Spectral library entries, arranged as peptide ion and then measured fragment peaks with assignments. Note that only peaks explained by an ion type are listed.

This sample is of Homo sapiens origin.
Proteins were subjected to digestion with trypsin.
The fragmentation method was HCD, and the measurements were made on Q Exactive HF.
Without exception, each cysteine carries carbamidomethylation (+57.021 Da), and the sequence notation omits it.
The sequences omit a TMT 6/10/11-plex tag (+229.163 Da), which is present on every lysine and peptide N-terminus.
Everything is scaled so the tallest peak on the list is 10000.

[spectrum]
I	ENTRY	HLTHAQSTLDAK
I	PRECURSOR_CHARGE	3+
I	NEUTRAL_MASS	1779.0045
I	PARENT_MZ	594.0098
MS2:
- 110.072  10000 "immonium H"
- 181.108  393 "HA-CO internal"
- 200.103  608 "AQ internal"
- 209.103  915 "HA internal"
- 211.119  641 "TH-CO internal"
- 230.170  4792 "tag ion"
- 239.114  376 "TH internal"
- 282.179  350 "b3-H2O++"
- 291.184  453 "b3++"
- 339.234  798 "a1"
- 350.708  2468 "b4-H2O++"
- 359.713  3916 "b4++"
- 367.229  4226 "b1"
- 376.276  2688 "y1"
- 386.227  333 "b5-H2O++"
- 395.232  2034 "b5++"
- 447.313  7515 "y2"
- 452.318  578 "a2"
- 459.261  1505 "b6++"
- 480.313  3943 "b2"
- 493.772  766 "b7-H2O++"
- 544.330  247 "y3-H2O"
- 553.366  517 "a3"
- 562.340  4006 "y3"
- 563.350  3401 "b3-H2O"
- 581.361  5977 "b3"
- 675.424  1816 "y4"
- 690.425  913 "a4"
- 700.409  427 "b4-H2O"
- 718.419  1600 "b4"
- 776.471  1044 "y5"
- 789.457  866 "b5"
- 863.504  1653 "y6"
- 974.535  460 "y7-NH3"
- 991.562  370 "y7"
- 1062.599  323 "y8"
Estimated confidence: high

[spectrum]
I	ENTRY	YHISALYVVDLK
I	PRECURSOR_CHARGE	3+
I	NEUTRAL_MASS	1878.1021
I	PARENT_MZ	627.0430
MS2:
- 110.072  3865 "immonium H"
- 136.076  6460 "immonium Y"
- 185.128  465 "AL internal"
- 201.123  649 "IS internal"
- 230.170  6089 "tag ion"
- 235.144  1240 "YV-CO internal"
- 249.160  490 "LY-CO internal"
- 254.150  555 "ISA-H2O internal"
- 263.139  405 "YV internal"
- 265.650  1653 "b2++"
- 272.161  523 "ISA internal"
- 277.155  397 "LY internal"
- 322.192  2023 "b3++"
- 356.703  9468 "b4-H2O++"
- 365.239  594 "a1"
- 365.708  7500 "b4++"
- 376.276  6602 "y1"
- 392.221  9336 "b5-H2O++"
- 393.234  2162 "b1"
- 401.227  8823 "b5++"
- 457.769  2379 "b6++"
- 489.360  8496 "y2"
- 502.298  1467 "a2"
- 530.293  10000 "b2"
- 604.387  5986 "y3"
- 615.381  400 "a3"
- 643.377  2014 "b3"
- 703.455  4656 "y4"
- 712.398  988 "b4-H2O"
- 730.409  2262 "b4"
- 773.451  701 "a5"
- 783.435  1481 "b5-H2O"
- 801.446  4407 "b5"
- 802.523  1412 "y5"
- 886.536  479 "a6"
- 914.530  2524 "b6"
- 965.587  505 "y6"
- 1077.595  487 "b7"
Estimated confidence: high

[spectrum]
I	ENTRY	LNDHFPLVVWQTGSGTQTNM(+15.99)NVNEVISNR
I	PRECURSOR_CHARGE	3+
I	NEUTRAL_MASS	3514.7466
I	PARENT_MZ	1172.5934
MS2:
- 110.072  2019 "immonium H"
- 120.081  2805 "immonium F"
- 158.093  556 "y1-NH3"
- 159.092  2146 "immonium W"
- 175.119  2065 "y1"
- 183.149  3037 "PL-CO internal"
- 211.144  4402 "PL internal"
- 212.103  502 "QT-H2O internal"
- 230.114  529 "QT internal"
- 230.170  1836 "tag ion"
- 272.135  860 "y2-NH3"
- 286.155  476 "VW internal"
- 289.162  1011 "y2"
- 310.212  2443 "PLV internal"
- 315.145  597 "WQ internal"
- 343.161  785 "VNE internal"
- 343.254  770 "b1"
- 355.195  6182 "b4++"
- 359.167  609 "y3-NH3"
- 376.194  4302 "y3"
- 409.281  659 "PLVV internal"
- 419.724  477 "b5-H2O++"
- 428.729  6909 "b5++"
- 457.298  659 "b2"
- 477.256  3528 "b6++"
- 489.278  3398 "y4"
- 533.798  5864 "b7++"
- 572.324  9727 "b3"
- 583.332  2639 "b8++"
- 588.347  2294 "y5"
- 632.866  934 "b9++"
- 681.388  1503 "a4"
- 691.371  426 "b4-H2O"
- 709.383  10000 "b4"
- 717.389  1080 "y6"
- 828.457  2935 "a5"
- 831.431  2593 "y7"
- 856.451  9517 "b5"
- 930.500  992 "y8"
- 953.502  429 "b6"
- 1038.594  721 "a7"
- 1044.542  1099 "y9"
- 1066.589  1521 "b7"
- 1127.579  739 "y10-CH4SO"
- 1137.663  798 "a8"
- 1165.658  1567 "b8"
- 1241.623  950 "y11-CH4SO"
- 1264.727  1065 "b9"
- 1342.670  853 "y12-CH4SO"
Estimated confidence: high

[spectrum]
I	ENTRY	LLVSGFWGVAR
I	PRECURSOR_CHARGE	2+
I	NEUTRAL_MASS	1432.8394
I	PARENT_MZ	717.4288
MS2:
- 112.087  566 "immonium R-NH3"
- 120.081  2064 "immonium F"
- 157.097  319 "GV internal"
- 158.092  1177 "y1-NH3"
- 159.092  3418 "immonium W"
- 175.119  3682 "y1"
- 229.130  994 "y2-NH3"
- 230.170  10000 "tag ion"
- 244.108  665 "WG internal"
- 246.156  513 "y2"
- 315.259  2732 "a1"
- 343.177  331 "WGV internal"
- 343.254  4585 "b1"
- 391.177  323 "GFW internal"
- 402.246  437 "y4"
- 428.344  505 "a2"
- 448.198  281 "GFWG internal"
- 456.338  3552 "b2"
- 527.412  415 "a3"
- 555.407  1965 "b3"
- 571.299  423 "y5-NH3"
- 588.325  527 "y5"
- 642.439  935 "b4"
- 681.449  540 "b5-H2O"
- 699.460  2086 "b5"
- 792.415  693 "y7"
- 818.534  1455 "a6"
- 846.528  2278 "b6"
- 879.447  1908 "y8"
- 978.516  1766 "y9"
- 1089.630  1300 "b8"
- 1091.600  2686 "y10"
Estimated confidence: high

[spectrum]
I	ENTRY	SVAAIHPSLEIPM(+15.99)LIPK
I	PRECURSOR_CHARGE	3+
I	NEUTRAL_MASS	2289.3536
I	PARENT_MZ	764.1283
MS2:
- 110.072  10000 "immonium H"
- 230.170  9429 "tag ion"
- 280.166  973 "PSL-H2O internal"
- 298.176  726 "PSL internal"
- 358.180  873 "IPM(+15.99) internal"
- 376.276  4723 "y1"
- 404.748  1158 "b6++"
- 427.219  1062 "PSLE internal"
- 473.329  8394 "y2"
- 487.308  1349 "b3"
- 487.785  995 "b8-H2O++"
- 496.790  649 "b8++"
- 544.328  586 "b9-H2O++"
- 558.345  4466 "b4"
- 617.853  1098 "b10++"
- 643.434  658 "a5"
- 671.429  5170 "b5"
- 780.493  763 "a6"
- 808.488  1678 "b6"
- 879.587  977 "y6-CH4SO"
Estimated confidence: high